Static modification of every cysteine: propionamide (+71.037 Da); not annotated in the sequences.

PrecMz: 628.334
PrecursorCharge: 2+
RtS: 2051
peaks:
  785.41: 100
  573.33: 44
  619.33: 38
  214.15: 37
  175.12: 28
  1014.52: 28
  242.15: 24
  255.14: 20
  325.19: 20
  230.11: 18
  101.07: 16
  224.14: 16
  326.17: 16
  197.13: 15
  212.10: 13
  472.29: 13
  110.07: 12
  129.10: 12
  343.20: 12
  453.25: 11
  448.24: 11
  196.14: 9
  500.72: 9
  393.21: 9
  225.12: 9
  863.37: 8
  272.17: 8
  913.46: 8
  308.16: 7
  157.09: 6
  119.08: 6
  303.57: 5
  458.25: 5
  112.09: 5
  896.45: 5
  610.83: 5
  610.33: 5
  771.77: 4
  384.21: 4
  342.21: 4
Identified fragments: 175.12 (y1); 472.29 (y4); 573.33 (y5); 785.41 (y7); 393.21 (y7²⁺); 1014.52 (y9); 242.15 (b2); 343.20 (b3); 384.21 (y7-H2O²⁺); 896.45 (y8-NH3); 448.24 (y8-H2O²⁺); 224.14 (b2-H2O); 225.12 (b2-NH3); 325.19 (b3-H2O); 326.17 (b3-NH3); 453.25 (b4-H2O); 101.07 (a1); 214.15 (a2); 619.33 (prec-H2O²⁺); 212.10 (TQ-H2O internal); 230.11 (TQ internal); 112.09 (immonium R-NH3)
Peptide candidates:
* QLTQPDTPISR (0.99)
PTMs: none
Bonds covered: 6 of 10
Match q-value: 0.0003
Source protein: Drebrin-like protein (DBNL, A6H7G2)
Protein's organism: Bos taurus
Neutral mass: 1254.653 Da
Order not fixed by the main ion series: Q1-L2, P5-D6, P8-S10

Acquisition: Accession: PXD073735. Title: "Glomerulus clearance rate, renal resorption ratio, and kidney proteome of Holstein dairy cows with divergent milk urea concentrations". Material from Bos taurus was analysed. The digestion used trypsin. The measurements were made on Q Exactive HF.